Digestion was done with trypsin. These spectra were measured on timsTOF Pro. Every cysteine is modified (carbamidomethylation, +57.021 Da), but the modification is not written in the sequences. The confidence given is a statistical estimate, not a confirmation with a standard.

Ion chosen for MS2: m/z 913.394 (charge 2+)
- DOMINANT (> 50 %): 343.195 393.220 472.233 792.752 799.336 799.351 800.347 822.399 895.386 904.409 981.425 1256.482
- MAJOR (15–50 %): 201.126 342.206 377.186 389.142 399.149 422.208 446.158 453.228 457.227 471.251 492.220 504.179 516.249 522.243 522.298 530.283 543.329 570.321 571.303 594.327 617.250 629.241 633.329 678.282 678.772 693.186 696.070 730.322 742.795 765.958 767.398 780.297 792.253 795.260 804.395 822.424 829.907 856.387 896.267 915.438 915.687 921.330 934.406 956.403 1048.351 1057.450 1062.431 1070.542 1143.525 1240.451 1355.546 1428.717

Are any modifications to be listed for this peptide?
Negative.

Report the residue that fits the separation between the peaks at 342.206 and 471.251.
That is a gap of 129.045, so it matches glutamate (E) (residue mass 129.043).

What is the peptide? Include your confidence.
DLIEVCDCQYHFAR
Estimated confidence: confident

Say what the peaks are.
201.126 (a2), 342.206 (b3), 393.220 (y3), 453.228 (b4-H2O), 471.251 (b4), 530.283 (y4), 570.321 (b5), 678.282 (y10^2+), 742.795 (y11^2+), 799.351 (y12^2+), 904.409 (precursor-H2O^2+), 981.425 (y7), 1256.482 (y9), 1355.546 (y10)

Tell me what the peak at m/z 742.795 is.
The m/z 742.795 peak is y11^2+, meaning the last 11 residues (EVCDCQYHFAR), charge 2+.